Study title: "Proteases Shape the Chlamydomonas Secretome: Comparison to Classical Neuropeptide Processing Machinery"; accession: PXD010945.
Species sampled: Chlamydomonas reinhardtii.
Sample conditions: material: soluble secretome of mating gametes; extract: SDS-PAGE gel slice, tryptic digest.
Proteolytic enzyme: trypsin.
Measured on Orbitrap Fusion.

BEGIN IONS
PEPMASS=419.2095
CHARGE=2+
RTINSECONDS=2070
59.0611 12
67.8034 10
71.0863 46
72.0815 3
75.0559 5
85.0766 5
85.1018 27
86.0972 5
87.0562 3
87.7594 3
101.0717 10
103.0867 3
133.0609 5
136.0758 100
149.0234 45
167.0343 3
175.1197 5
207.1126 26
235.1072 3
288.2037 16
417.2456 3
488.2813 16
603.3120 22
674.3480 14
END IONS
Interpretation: YADAELR, almost certain, 99%
Theoretical neutral mass: 836.4028 Da | Error: +1.9 ppm | Explained intensity: 54% | Cleavages seen: 6 of 6 | Protein match: Suppressor of forked domain-containing protein (CHLRE_16g670300v5, A0A2K3CUA0) | Residues: 93-99 | Protein's organism: Chlamydomonas reinhardtii | Neutral mass: 836.404 Da | Order not fixed by the main ion series: none
Peaks accounted for: {"86.0972": "imm(L/I)", "136.0758": "imm(Y)", "175.1197": "y1", "207.1126": "a2", "235.1072": "b2", "288.2037": "y2", "417.2456": "y3", "488.2813": "y4", "603.3120": "y5", "674.3480": "y6"}